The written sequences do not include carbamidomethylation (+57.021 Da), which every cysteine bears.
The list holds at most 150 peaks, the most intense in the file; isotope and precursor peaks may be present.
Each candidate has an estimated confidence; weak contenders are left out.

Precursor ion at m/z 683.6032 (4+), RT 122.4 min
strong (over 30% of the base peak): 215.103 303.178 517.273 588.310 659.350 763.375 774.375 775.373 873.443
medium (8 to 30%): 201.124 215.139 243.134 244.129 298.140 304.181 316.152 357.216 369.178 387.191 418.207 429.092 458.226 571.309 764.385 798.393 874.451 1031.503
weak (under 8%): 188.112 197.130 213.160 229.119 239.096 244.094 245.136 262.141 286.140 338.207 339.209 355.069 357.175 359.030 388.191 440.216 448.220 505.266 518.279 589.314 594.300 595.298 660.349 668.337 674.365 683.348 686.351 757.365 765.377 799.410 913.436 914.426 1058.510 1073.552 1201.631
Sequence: DVTAALVENFGGKLDQSLVDAAVDQR (confidence 99%)
Bonds covered: 16 of 25; Source protein: ATP synthase subunit b (atpF, A1B617); Location: 184-209; Precursor neutral mass: 2730.384 Da; Order not fixed by the main ion series: D1-V2, N9-D15, S17-L18, Q25-R26
Marked peaks: internal VT = 201.12, internal LV = 213.16, b(2) = 215.10, internal VE = 229.12, internal EN = 244.09, internal TAA = 244.13, internal VDA = 286.14, b(3)-H2O = 298.14, y(2) = 303.18, y(2) iso1 = 304.18, b(3) = 316.15, internal LDQ = 357.18, internal KLD = 357.22, b(4)-H2O = 369.18, b(4) = 387.19, b(4) iso1 = 388.19, y(3) = 418.21, b(5)-H2O = 440.22, b(5) = 458.23, y(4) = 517.27, y(4) iso1 = 518.28, b(6) = 571.31, y(5) = 588.31, y(5) iso1 = 589.31, y(6) = 659.35, y(6) iso1 = 660.35, y(7) = 774.38, y(7) iso1 = 775.37, b(8) = 799.41, y(8) = 873.44, y(8) iso1 = 874.45, y(19)++ = 1031.50, y(10) = 1073.55, y(11) = 1201.63

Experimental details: The sample under study is from Paracoccus denitrificans PD1222. Sample conditions: strain: PD1222; material: cells; time: mid-exponential phase; extract: SDS lysate, tryptic peptides (SP3). Proteins were subjected to digestion with trypsin. The data come from Q Exactive.